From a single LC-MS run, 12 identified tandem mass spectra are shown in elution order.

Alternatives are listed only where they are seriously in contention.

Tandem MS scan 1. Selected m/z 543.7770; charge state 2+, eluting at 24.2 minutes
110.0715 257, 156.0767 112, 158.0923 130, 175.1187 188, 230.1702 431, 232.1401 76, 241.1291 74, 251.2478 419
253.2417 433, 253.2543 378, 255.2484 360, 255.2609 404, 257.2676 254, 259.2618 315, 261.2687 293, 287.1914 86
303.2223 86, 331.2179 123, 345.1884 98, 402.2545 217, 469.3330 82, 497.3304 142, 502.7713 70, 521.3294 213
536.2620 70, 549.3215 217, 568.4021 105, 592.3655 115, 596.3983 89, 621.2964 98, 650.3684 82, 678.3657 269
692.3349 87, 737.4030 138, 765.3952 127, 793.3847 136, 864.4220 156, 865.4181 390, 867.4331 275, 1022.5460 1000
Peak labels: 175.12: y1 +R, 331.22: b1 +[+229.1629]-T, 402.25: b2 +A, 549.32: b3 +F, 678.37: b4 +E, 765.40: b5 +S, 158.09: y1-NH3, 345.19: y3-CH4SO, 621.30: y5-CH4SO, 692.33: y6-CH4SO, 303.22: a1, 521.33: a3, 650.37: a4, 737.40: a5, 230.17: whole tag
Assignment: [+229.1629]-TAFESM[+15.9949]R
Certainty: almost certain
Other possibilities: n/a

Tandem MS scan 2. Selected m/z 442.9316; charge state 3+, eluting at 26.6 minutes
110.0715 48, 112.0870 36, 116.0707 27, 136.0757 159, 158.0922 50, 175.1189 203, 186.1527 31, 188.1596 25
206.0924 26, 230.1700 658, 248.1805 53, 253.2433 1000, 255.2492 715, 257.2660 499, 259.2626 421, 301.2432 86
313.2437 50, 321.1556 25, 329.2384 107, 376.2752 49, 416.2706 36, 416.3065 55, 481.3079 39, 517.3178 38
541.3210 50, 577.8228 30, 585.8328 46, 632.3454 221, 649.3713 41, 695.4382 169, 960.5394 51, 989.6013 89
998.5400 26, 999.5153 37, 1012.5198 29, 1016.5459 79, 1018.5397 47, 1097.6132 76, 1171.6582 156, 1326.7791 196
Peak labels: 175.12: y1 +R, 695.44: y3 +K[+229.1629]Y, 998.54: y6 +STD, 329.24: b1 +[+229.1629]-V, 416.27: b2 +S, 517.32: b3 +T, 632.35: b4 +D, 989.60: b5 +K[+229.1629], 158.09: y1-NH3, 321.16: y2-NH3, 301.24: a1, 1326.78: precursor, 112.09: R-NH3 immonium, 136.08: Y immonium, 230.17: whole tag
Assignment: [+229.1629]-VSTDK[+229.1629]YR
Certainty: almost certain
Other possibilities: n/a

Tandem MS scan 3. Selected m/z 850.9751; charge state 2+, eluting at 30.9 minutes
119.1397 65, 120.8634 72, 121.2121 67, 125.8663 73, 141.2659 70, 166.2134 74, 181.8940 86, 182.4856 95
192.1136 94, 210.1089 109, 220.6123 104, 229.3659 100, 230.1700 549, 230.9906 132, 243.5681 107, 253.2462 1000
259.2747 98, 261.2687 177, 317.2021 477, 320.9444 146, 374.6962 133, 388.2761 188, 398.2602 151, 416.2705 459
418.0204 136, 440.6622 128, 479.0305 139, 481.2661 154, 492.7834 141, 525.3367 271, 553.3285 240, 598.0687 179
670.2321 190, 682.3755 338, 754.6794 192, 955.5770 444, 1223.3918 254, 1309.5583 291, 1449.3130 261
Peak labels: 317.20: b1 +[+229.1629]-S, 416.27: b2 +V, 553.33: b3 +H, 682.38: b4 +E, 955.58: y7-CH4SO, 398.26: b2-H2O, 388.28: a2, 525.34: a3, 230.17: whole tag
Assignment: [+229.1629]-SVHEPM[+15.9949]QTGLK[+229.1629]
Certainty: highly likely
Other possibilities: n/a

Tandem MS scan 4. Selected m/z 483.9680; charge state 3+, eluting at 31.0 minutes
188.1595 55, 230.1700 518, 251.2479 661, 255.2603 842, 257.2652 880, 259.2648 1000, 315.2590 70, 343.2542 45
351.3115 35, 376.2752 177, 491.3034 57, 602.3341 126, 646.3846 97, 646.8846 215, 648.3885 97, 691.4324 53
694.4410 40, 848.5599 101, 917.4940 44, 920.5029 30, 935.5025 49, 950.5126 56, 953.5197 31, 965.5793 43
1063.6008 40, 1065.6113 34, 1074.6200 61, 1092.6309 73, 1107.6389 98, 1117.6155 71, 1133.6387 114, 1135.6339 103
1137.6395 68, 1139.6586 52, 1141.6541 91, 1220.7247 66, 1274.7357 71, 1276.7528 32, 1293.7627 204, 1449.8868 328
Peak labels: 376.28: y1 +K[+229.1629], 491.30: y2 +D, 848.56: y3 +K[+229.1629], 1107.64: y6 +GSD, 343.25: b1 +[+229.1629]-L, 602.33: b4 +GSD, 1074.62: b6 +K[+229.1629]D, 315.26: a1, 1449.89: precursor, 230.17: whole tag
Assignment: [+229.1629]-LGSDK[+229.1629]DK[+229.1629]
Certainty: highly likely
Other possibilities: n/a

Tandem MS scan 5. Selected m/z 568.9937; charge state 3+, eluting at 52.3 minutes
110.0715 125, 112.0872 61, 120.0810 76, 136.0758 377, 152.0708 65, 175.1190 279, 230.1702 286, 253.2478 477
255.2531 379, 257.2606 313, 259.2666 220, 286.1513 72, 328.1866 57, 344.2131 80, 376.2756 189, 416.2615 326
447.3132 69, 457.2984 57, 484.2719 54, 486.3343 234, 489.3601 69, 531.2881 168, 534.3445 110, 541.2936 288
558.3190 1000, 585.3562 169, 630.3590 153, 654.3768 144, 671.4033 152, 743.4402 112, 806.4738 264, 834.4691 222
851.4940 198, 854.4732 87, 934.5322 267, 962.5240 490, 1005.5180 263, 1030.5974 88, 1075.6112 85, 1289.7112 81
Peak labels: 175.12: y1 +R, 416.26: y3 +LQ, 531.29: y4 +D, 630.36: y5 +V, 743.44: y6 +L, 558.32: b3 +[+229.1629]-RGD, 671.40: b4 +L, 834.47: b5 +Y, 962.52: b6 +Q, 1075.61: b7 +L, 1289.71: b9 +VD, 286.15: y2-NH3, 854.47: y7-NH3, 541.29: b3-NH3, 654.38: b4-NH3, 806.47: a5, 934.53: a6, 328.19: internal LVD, 112.09: R-NH3 immonium, 136.08: Y immonium, 230.17: whole tag
Assignment: [+229.1629]-RGDLYQLVDLQR
Certainty: almost certain
Other possibilities: n/a

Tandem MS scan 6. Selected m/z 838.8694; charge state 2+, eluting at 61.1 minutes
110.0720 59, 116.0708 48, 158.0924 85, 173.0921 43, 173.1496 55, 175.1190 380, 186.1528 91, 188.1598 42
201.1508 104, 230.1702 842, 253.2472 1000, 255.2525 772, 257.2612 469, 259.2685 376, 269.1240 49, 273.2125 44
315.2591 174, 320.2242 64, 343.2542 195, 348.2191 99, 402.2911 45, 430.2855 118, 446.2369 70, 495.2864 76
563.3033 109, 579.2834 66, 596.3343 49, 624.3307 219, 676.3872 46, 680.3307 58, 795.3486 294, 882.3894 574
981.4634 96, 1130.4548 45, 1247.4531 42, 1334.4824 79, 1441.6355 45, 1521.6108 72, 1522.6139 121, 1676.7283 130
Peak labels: 175.12: y1 +R, 446.24: y4 +AAE, 795.35: y7 +VC[+45.9877]T, 1247.45: y11, 1334.48: y12 +S, 343.25: b1 +[+229.1629]-L, 430.29: b2 +S, 579.28: b3 +C[+45.9877], 680.33: b4 +T, 882.39: b6 +SD, 981.46: b7 +V, 1130.45: b8 +C[+45.9877], 158.09: y1-NH3, 315.26: a1, 402.29: a2, 1676.73: precursor, 230.17: whole tag
Assignment: [+229.1629]-LSC[+45.9877]TSDVC[+45.9877]TAAER
Certainty: highly likely
Other possibilities: n/a

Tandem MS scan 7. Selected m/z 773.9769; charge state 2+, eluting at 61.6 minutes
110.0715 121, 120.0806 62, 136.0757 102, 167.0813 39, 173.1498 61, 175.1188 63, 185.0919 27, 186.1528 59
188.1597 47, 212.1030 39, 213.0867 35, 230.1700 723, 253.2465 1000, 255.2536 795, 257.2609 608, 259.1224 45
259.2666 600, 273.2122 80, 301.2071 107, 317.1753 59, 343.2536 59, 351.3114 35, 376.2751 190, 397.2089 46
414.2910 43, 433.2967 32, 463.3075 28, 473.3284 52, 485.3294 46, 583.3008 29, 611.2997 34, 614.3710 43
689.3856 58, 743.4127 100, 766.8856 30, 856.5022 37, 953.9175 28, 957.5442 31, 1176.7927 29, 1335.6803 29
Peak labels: 376.28: y1 +K[+229.1629], 301.21: b1 +[+229.1629]-A, 414.29: b2 +L, 485.33: b3 +A, 614.37: b4 +E, 743.41: b5 +E, 856.50: b6 +I, 957.54: b7 +T, 273.21: a1, 230.17: whole tag
Assignment: [+229.1629]-ALAEEITTLK[+229.1629]
Certainty: highly likely
Other possibilities: n/a

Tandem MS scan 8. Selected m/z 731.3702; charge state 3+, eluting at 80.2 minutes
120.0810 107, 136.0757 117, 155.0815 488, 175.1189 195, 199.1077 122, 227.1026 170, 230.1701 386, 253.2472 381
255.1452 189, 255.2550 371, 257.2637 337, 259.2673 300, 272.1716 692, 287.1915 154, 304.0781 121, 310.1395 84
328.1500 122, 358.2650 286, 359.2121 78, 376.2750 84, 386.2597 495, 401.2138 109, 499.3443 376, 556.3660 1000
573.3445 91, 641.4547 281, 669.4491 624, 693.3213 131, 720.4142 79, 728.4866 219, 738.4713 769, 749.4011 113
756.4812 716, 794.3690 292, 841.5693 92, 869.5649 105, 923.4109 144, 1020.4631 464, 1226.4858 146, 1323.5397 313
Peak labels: 175.12: y1 +R, 272.17: y2 +P, 401.21: y3 +E, 693.32: y5 +YE, 794.37: y6 +T, 923.41: y7 +E, 1020.46: y8 +P, 1226.49: y10 +GC[+45.9877], 1323.54: y11 +P, 287.19: b1 +[+229.1629]-G, 386.26: b2 +V, 499.34: b3 +L, 556.37: b4 +G, 669.45: b5 +L, 756.48: b6 +S, 869.56: b7 +L, 255.15: y2-NH3, 738.47: b6-H2O, 358.27: a2, 641.45: a5, 728.49: a6, 841.57: a7, 155.08: internal PG, 199.11: internal PE-CO, 227.10: internal PE, 304.08: internal PGC[+45.9877], 310.14: internal PET-H2O, 328.15: internal PET, 136.08: Y immonium, 230.17: whole tag
Assignment: [+229.1629]-GVLGLSLPGC[+45.9877]PETYEEPR
Certainty: highly likely
Other possibilities: n/a

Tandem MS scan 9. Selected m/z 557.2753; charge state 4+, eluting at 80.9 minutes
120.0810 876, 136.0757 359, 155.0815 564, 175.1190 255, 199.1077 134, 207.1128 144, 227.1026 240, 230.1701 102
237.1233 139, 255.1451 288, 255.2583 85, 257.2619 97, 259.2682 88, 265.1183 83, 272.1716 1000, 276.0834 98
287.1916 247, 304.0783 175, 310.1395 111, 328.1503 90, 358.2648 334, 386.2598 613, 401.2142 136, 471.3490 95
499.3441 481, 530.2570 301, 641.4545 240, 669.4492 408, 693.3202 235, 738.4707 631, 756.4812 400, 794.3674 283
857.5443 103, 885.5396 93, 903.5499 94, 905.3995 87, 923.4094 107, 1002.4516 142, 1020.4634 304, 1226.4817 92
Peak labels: 175.12: y1 +R, 272.17: y2 +P, 401.21: y3 +E, 530.26: y4 +E, 693.32: y5 +Y, 794.37: y6 +T, 923.41: y7 +E, 1020.46: y8 +P, 1226.48: y10 +GC[+45.9877], 287.19: b1 +[+229.1629]-G, 386.26: b2 +V, 499.34: b3 +L, 669.45: b5 +GL, 756.48: b6 +S, 903.55: b7 +F, 255.15: y2-NH3, 905.40: y7-H2O, 1002.45: y8-H2O, 738.47: b6-H2O, 885.54: b7-H2O, 358.26: a2, 471.35: a3, 641.45: a5, 155.08: internal PG, 199.11: internal PE-CO, 227.10: internal PE, 237.12: internal TY-CO, 265.12: internal TY, 304.08: internal PGC[+45.9877], 310.14: internal PET-H2O, 328.15: internal PET, 120.08: F immonium, 136.08: Y immonium, 230.17: whole tag
Assignment: [+229.1629]-GVLGLSFPGC[+45.9877]PETYEEPR
Certainty: highly likely
Other possibilities: n/a

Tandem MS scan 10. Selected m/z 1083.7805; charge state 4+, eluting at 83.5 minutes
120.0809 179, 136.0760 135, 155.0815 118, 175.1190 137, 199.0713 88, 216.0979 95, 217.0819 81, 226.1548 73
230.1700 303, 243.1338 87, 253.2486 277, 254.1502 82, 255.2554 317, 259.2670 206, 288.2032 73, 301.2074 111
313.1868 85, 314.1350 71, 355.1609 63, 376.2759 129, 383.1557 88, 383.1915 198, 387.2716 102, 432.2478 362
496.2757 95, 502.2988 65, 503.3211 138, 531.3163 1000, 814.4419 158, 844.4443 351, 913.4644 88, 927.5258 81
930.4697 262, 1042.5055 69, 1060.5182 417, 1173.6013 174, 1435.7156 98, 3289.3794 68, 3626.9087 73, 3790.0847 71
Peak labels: 175.12: y1 +R, 288.20: y2 +L, 387.27: y3 +V, 502.30: y4 +D, 301.21: b1 +[+229.1629]-A, 432.25: b2 +M, 531.32: b3 +V, 844.44: b6 +PTD, 1060.52: b8 +SE, 1173.60: b9 +I, 814.44: y7-CH4SO, 927.53: y8-CH4SO, 913.46: b7-H2O, 1042.51: b8-H2O, 503.32: a3, 155.08: internal PG, 199.07: internal TD-H2O, 216.10: internal NT, 217.08: internal TD, 243.13: internal EI, 254.15: internal PGV, 314.14: internal PTD, 383.19: internal PGVE, 496.28: internal PGVEL, 136.08: Y immonium, 230.17: whole tag
Assignment: [+229.1629]-AMVPTDSEIENTNISPGVELVESSSSYQM[+15.9949]LTQM[+15.9949]DVLR
Certainty: highly likely
Other possibilities: n/a

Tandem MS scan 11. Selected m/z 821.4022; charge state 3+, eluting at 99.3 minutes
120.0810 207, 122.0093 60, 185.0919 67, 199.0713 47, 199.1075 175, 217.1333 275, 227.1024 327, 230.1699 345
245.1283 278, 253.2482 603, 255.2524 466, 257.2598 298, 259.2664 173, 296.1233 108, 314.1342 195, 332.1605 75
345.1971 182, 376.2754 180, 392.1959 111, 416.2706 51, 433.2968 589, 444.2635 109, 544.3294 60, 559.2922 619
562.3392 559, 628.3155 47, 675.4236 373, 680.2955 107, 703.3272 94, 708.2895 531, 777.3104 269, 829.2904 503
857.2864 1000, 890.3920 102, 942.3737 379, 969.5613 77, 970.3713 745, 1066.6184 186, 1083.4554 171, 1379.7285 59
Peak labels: 376.28: y1 +K[+229.1629], 433.30: y2 +G, 562.34: y3 +E, 675.42: y4 +L, 969.56: y6 +FF, 1066.62: y7 +P, 1379.73: y10 +PES, 345.20: b1 +[+229.1629]-D, 444.26: b2 +V, 559.29: b3 +D, 708.29: b4 +C[+45.9877], 857.29: b5 +C[+45.9877], 970.37: b6 +L, 1083.46: b7 +I, 544.33: y3-H2O, 416.27: a2, 680.30: a4, 829.29: a5, 942.37: a6, 185.09: internal SP, 199.11: internal PE-CO, 217.13: internal PF-CO, 227.10: internal PE, 245.13: internal PF, 296.12: internal PES-H2O, 314.13: internal PES, 332.16: internal SPF, 392.20: internal PFF, 120.08: F immonium, 230.17: whole tag
Assignment: [+229.1629]-DVDC[+45.9877]C[+45.9877]LIPESPFFLEGK[+229.1629]
Certainty: highly likely
Other possibilities: n/a

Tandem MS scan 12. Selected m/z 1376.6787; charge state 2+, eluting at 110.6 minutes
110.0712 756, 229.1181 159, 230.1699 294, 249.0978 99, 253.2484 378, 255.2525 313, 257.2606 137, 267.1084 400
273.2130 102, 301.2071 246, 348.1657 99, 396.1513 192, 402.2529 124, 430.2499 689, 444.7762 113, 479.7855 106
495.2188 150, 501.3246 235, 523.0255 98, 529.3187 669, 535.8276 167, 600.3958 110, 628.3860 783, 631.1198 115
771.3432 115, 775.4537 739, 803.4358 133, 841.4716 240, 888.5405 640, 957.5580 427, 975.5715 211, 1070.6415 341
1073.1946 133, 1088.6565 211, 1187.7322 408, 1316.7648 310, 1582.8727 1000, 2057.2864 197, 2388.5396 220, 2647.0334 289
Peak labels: 301.21: b1 +[+229.1629]-A, 430.25: b2 +E, 529.32: b3 +V, 628.39: b4 +V, 775.45: b5 +F, 888.54: b6 +L, 975.57: b7 +S, 1088.66: b8 +I, 1187.73: b9 +V, 1316.76: b10 +E, 1582.87: b12 +HE, 841.47: b13++ +V, 957.56: b7-H2O, 1070.64: b8-H2O, 273.21: a1, 402.25: a2, 501.32: a3, 600.40: a4, 229.12: internal EV, 249.10: internal EH-H2O, 267.11: internal EH, 396.15: internal EHE, 495.22: internal VEHE, 110.07: H immonium, 230.17: whole tag
Assignment: [+229.1629]-AEVVFLSIVEHEVEFWNMSSGN
Certainty: almost certain
Other possibilities: n/a

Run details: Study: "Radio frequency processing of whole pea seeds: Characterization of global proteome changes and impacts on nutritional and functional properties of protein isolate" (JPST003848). Organism(s): Lathyrus oleraceus subsp. oleraceus. Conditions of this sample: material: seed protein isolate. Protease used: trypsin. The instrument was Q Exactive.